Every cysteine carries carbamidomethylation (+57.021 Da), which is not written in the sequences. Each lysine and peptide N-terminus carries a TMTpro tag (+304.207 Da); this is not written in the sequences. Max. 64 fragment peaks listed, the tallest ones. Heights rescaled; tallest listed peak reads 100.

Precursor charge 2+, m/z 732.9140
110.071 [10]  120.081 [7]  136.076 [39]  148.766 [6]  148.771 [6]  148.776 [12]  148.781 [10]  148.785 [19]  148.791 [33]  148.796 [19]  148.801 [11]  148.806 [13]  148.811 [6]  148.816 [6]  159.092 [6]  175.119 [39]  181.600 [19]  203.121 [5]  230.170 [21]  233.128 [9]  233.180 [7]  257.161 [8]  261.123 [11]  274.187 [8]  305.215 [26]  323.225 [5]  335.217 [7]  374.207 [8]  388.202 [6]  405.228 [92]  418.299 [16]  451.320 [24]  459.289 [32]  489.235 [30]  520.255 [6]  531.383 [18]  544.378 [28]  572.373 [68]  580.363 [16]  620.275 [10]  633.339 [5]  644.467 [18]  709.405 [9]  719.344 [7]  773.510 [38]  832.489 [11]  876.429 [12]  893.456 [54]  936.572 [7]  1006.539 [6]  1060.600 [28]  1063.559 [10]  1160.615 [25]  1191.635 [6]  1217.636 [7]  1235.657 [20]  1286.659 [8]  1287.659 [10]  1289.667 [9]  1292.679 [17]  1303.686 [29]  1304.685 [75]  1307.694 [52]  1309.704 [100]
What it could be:
#1 PGLPYLDMVR (99%)
Modified residues: only the fixed ones
Chemical formula: C61[13C]7H110N14[15N]2O17S
Precursor error: +0.2 ppm
Intensity explained: 42%
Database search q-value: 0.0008
Protein: Delta-aminolevulinic acid dehydratase (Alad, P10518)
Protein positions: 253-262
Observed mass: 1463.813 Da
Stretches of unproven order: P4-Y5
Fragment ions: 136.076 imm(Y), 175.119 y1, 257.161 y2-NH3, 274.187 y2, 305.215 cleaved tag, 374.207 internal LPY, 388.202 y3-NH3, 405.228 y3, 459.289 b2, 489.235 internal PYLD, 520.255 y4, 544.378 a3, 572.373 b3, 620.275 internal PYLDM, 633.339 y5, 719.344 internal PYLDMV, 832.489 b5, 876.429 y7-NH3, 893.456 y7, 1006.539 y8, 1060.600 b7, 1063.559 y9, 1191.635 b8

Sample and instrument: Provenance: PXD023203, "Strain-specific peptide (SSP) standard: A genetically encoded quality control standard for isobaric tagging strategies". Species sampled: Mus musculus. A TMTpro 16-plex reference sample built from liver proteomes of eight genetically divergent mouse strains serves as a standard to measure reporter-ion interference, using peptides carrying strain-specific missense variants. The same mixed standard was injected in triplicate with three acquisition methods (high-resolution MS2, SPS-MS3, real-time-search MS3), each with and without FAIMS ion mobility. Recorded for this sample: material: liver; mixed channels: liver from 8 mouse strains (129S1/SvImJ, A/J, C57BL/6J, CAST/EiJ, NOD/ShiLtJ, NZO/HlLtJ, PWK/PhJ, WSB/EiJ). For digestion, trypsin was used. Spectra from Orbitrap Eclipse, fragmentation method HCD.